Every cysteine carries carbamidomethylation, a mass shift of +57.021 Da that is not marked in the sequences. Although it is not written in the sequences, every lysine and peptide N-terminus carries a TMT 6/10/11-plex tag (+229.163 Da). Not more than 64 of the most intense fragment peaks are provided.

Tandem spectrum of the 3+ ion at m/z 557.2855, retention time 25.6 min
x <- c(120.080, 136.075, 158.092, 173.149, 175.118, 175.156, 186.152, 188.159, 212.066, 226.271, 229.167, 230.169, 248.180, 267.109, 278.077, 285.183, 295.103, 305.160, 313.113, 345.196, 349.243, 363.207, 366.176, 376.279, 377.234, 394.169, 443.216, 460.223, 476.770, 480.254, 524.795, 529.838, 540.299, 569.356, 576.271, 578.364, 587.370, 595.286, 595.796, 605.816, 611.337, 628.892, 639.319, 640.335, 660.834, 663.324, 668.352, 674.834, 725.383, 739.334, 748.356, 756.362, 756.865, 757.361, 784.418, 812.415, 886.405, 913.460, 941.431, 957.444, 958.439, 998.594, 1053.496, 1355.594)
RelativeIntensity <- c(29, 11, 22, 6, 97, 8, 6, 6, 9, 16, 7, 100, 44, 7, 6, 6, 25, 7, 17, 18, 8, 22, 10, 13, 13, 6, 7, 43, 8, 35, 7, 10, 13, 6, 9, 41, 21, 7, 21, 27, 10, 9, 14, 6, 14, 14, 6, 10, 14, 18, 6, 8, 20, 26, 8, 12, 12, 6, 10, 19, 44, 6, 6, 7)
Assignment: DN[+0.9840]EEKDSAFR (99%)
Calculated mass: 1668.8361 Da
Precursor mass error: -0.8 ppm
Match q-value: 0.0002
Observed mass: 1668.835 Da
Order not fixed by the main ion series: none
Fragment ions: 175.12 -> y1, 480.25 -> y4, 595.29 -> y5, 476.77 -> y6^2, 605.82 -> y8^2, 663.32 -> y9^2, 345.20 -> b1, 460.22 -> b2, 595.80 -> b6^2, 639.32 -> b7^2, 674.83 -> b8^2, 748.36 -> b9^2, 158.09 -> y1-17, 305.16 -> y2-17, 120.08 -> imm F, 230.17 -> cleaved tag

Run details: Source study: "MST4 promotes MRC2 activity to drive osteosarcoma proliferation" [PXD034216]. This sample is of Homo sapiens origin. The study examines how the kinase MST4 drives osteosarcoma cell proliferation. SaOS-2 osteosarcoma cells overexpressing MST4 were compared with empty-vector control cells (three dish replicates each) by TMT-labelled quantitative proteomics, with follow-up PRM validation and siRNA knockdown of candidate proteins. The sample: strain: SaOS-2; material: osteosarcoma cells; tmt mix: MST4 overexpression and empty vector control, three replicates each. Proteins were cut into peptides with trypsin. Measured on Orbitrap Fusion (HCD).